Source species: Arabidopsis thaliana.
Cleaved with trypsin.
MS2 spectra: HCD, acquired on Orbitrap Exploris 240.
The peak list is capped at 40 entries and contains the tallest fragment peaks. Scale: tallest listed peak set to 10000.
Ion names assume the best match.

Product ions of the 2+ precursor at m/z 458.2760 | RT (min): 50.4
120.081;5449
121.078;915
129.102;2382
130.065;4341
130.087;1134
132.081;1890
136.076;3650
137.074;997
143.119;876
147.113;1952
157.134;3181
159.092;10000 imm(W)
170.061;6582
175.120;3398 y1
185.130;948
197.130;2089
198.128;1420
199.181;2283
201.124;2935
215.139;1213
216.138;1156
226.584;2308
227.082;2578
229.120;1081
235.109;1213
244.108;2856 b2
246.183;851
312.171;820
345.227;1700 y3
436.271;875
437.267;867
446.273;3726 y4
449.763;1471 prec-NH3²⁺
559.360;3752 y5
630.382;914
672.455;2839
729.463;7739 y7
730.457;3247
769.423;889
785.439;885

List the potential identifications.
WGLITGLR
Probability: 0.99

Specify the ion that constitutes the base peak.
The m/z 159.092 peak is imm(W), meaning the immonium ion of tryptophan.

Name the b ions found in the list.
b2.

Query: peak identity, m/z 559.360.
That peak, m/z 559.360, is y5: the last 5 residues (ITGLR), charge 1+.

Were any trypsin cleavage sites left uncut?
Count: 0.